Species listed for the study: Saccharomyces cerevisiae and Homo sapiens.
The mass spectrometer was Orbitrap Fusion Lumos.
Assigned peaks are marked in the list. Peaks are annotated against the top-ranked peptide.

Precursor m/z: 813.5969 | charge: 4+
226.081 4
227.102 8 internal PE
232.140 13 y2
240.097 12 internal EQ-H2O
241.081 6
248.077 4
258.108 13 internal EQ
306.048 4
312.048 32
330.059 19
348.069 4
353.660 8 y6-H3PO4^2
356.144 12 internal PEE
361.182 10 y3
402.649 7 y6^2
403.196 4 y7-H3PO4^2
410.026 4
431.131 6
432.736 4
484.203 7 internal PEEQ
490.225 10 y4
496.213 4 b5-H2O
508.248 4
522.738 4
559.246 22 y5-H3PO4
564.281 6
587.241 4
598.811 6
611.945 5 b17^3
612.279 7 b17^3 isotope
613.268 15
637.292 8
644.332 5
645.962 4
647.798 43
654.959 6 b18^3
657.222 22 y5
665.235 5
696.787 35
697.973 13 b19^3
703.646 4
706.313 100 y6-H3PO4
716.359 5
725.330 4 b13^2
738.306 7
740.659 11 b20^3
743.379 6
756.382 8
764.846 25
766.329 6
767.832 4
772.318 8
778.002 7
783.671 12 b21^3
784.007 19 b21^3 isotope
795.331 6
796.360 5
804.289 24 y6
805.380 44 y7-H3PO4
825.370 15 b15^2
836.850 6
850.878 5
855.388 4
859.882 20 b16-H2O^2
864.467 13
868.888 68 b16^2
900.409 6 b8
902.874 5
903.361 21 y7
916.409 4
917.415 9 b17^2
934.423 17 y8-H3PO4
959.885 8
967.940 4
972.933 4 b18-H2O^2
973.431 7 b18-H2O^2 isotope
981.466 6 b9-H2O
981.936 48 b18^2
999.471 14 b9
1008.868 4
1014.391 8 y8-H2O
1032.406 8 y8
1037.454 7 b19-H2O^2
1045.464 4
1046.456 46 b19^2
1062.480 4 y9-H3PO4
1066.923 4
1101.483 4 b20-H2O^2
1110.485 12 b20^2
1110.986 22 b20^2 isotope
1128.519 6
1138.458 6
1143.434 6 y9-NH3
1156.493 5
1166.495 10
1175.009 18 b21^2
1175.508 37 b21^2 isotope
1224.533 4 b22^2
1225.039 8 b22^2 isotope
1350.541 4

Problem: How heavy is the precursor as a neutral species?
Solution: Evaluating 4 × (m/z − 1.00728) gives 3250.358 Da.

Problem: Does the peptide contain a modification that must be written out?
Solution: Yes. Modification(s): phosphorylation on S24.

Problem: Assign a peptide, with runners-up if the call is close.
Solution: TTSSHEEKVPSHEEASPEEQEVFS[+79.9663]EEGR
Conf.: secure

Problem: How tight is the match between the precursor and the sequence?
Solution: Calc. m/z 813.5967, error +0.3 ppm.

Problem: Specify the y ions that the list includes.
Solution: y2, y3, y4, y5, y6, y7 and y8.

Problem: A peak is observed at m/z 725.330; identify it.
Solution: m/z 725.330 corresponds to b13^2, i.e. the first 13 residues (TTSSHEEKVPSHE), charge 2+.